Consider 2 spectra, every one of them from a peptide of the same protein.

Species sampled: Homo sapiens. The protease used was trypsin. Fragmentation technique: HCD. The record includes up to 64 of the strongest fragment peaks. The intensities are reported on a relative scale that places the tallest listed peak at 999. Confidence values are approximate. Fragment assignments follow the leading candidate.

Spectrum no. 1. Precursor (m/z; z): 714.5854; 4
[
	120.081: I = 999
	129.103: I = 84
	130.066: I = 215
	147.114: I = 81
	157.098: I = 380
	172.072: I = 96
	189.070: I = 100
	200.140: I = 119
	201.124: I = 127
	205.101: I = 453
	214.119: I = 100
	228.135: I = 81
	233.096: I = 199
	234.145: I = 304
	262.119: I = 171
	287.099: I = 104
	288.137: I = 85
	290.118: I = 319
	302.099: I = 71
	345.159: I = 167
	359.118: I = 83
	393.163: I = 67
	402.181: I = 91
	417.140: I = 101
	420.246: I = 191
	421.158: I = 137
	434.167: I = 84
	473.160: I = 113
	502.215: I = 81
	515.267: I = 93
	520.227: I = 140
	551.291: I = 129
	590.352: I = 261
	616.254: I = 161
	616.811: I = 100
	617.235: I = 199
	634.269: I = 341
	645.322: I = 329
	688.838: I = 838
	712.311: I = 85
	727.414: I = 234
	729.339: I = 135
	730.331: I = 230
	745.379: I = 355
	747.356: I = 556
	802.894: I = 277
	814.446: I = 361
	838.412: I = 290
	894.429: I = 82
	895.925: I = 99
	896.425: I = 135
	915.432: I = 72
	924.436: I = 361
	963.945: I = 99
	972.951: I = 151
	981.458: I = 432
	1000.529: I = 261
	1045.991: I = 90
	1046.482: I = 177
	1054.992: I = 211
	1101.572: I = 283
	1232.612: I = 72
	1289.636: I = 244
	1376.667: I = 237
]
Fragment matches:
- 120.081: immonium F
- 129.103: y1-H2O
- 147.114: y1
- 172.072: internal-NG
- 189.070: internal-MG
- 200.140: internal-NI-CO
- 201.124: internal-LS
- 205.101: a2
- 214.119: internal-VN
- 228.135: internal-NI
- 233.096: b2
- 234.145: y2
- 262.119: a3
- 287.099: internal-NGD
- 288.137: internal-TW
- 290.118: b3
- 302.099: internal-DAD
- 345.159: internal-MVN
- 359.118: internal-GDAD
- 393.163: a4
- 402.181: internal-GMVN
- 420.246: y4
- 421.158: b4
- 434.167: internal-FNGD
- 502.215: b5-H2O
- 520.227: b5
- 551.291: y10^2
- 590.352: y6
- 616.254: b6-H2O
- 616.811: y11^2
- 634.269: b6
- 645.322: y12^2
- 688.838: y13^2
- 727.414: y7
- 729.339: b7-H2O
- 730.331: b7-NH3
- 745.379: y14^2
- 747.356: b7
- 802.894: y15^2
- 814.446: y8
- 838.412: y16^2
- 894.429: b8
- 895.925: y17^2
- 896.425: y17^2 M+1
- 915.432: y18-H2O^2
- 924.436: y18^2
- 972.951: y19-NH3^2
- 981.458: y19^2
- 1000.529: y9
- 1045.991: y20-H2O^2
- 1046.482: y20-NH3^2
- 1054.992: y20^2
- 1101.572: y10
- 1232.612: y11
- 1289.636: y12
- 1376.667: y13
Putative peptide: TMGMVNIFNGDADLSGMTWSHGLSVSK (high, 99%)

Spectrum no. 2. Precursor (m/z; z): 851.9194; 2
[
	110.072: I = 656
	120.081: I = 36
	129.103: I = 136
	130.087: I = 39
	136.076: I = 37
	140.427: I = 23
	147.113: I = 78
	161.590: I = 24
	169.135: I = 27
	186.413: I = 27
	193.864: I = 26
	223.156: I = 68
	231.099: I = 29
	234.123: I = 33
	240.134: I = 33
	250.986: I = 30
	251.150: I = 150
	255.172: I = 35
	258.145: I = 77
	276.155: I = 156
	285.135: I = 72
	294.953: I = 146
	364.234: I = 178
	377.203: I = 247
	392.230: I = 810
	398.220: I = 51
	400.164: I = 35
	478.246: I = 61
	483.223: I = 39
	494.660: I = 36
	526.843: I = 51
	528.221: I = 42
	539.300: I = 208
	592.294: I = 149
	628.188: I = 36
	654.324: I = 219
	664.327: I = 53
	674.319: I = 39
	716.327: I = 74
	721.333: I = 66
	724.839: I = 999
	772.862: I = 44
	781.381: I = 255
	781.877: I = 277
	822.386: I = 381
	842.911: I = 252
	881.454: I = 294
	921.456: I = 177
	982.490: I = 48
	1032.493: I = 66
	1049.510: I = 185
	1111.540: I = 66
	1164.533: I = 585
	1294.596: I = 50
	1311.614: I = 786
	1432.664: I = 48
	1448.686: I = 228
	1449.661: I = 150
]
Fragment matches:
- 110.072: immonium H
- 120.081: immonium F
- 129.103: y1-H2O
- 130.087: y1-NH3
- 147.113: y1
- 223.156: internal-LH-CO
- 231.099: internal-TE
- 251.150: internal-LH
- 255.172: b2
- 258.145: y2-H2O
- 276.155: y2
- 285.135: internal-HF
- 364.234: a3
- 377.203: y3
- 392.230: b3
- 398.220: internal-LHF
- 400.164: internal-HFD
- 478.246: y4
- 528.221: internal-HFDQ
- 539.300: b4
- 592.294: y5
- 654.324: b5
- 716.327: y12-NH3^2
- 721.333: y6
- 724.839: y12^2
- 772.862: y13-NH3^2
- 781.381: y13^2
- 781.877: y13^2 M+1
- 822.386: y7
- 842.911: precursor-H2O^2
- 881.454: b7
- 921.456: y8
- 982.490: b8
- 1032.493: y9-NH3
- 1049.510: y9
- 1111.540: b9
- 1164.533: y10
- 1294.596: y11-NH3
- 1311.614: y11
- 1448.686: y12
Putative peptide: (+42.01)-VLHFDQVTENTTEK (high, 99%)

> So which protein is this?
Serpin B4 (SERPINB4, P48594).

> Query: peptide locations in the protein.
VLHFDQVTENTTEK (56-69), TMGMVNIFNGDADLSGMTWSHGLSVSK (301-327).

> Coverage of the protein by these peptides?
Residue count: 41 covered of 390 total (11%).